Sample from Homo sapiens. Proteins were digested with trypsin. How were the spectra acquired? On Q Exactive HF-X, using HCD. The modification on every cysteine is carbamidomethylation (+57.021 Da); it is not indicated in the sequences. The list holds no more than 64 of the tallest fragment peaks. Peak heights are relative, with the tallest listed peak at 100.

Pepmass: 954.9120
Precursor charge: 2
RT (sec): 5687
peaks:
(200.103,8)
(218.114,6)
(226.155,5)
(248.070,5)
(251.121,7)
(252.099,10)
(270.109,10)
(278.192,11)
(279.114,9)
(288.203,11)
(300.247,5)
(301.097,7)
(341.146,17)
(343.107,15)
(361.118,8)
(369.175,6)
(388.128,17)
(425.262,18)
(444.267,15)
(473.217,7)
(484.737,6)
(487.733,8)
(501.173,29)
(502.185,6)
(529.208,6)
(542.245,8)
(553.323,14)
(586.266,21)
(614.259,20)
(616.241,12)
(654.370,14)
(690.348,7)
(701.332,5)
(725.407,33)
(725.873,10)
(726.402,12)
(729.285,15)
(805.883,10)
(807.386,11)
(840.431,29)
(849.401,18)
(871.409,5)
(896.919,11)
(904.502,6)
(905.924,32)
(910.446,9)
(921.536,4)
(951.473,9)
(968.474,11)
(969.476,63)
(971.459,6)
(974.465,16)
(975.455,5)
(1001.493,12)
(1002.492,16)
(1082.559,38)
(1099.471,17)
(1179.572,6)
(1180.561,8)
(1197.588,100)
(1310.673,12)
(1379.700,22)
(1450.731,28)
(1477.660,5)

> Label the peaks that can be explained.
248.070: int SC
288.203: y2
343.107: b3-H2O
361.118: b3
425.262: y3
501.173: b5-H3PO4
553.323: y4
614.259: b6-H3PO4
654.370: y5
690.348: y12-H3PO4++
725.407: y6
725.873: y13-H3PO4++
729.285: b7-H3PO4
805.883: y14-H3PO4++
840.431: y7
849.401: y15-H3PO4++
905.924: prec-H3PO4++
951.473: y8-H2O
969.476: y8
1082.559: y9
1179.572: y10-H2O
1180.561: y10-NH3
1197.588: y10
1310.673: y11
1379.700: y12-H3PO4
1450.731: y13-H3PO4
1477.660: y12

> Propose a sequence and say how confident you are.
[+42.0106]-ASCAS[+79.9663]IDIEDATQHLR
Confidence in the match: 0.99
Other candidates: none found

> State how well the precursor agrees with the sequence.
A theoretical m/z of 954.9115 puts the error at +0.5 ppm.

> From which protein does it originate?
Enhancer of mRNA-decapping protein 4 (EDC4, Q6P2E9), residues 2 to 17.

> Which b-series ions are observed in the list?
b3.